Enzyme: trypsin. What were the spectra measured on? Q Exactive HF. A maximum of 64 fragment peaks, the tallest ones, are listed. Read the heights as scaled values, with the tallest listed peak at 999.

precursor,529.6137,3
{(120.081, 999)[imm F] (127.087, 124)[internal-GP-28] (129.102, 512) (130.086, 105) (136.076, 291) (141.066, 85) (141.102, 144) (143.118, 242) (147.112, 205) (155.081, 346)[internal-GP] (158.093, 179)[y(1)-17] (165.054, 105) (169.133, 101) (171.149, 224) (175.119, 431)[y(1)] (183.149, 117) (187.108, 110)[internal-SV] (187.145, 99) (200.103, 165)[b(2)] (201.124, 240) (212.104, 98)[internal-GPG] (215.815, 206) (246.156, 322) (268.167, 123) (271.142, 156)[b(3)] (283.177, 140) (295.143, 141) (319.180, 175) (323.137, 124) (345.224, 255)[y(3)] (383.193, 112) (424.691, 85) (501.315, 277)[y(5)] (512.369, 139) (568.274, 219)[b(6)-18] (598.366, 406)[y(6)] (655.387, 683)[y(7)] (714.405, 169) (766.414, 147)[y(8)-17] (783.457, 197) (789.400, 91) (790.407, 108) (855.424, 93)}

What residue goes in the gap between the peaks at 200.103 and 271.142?
They sit 71.039 apart, and that matches alanine (A) (residue mass 71.037).

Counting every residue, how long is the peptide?
16 residues in total.

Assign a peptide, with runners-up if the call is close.
QAASVEFAQGPGVGLR
How sure: 99%

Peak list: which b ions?
b2 and b3.

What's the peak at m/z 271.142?
The annotation at m/z 271.142 is b(3), which stands for the first 3 residues (QAA), charge 1+.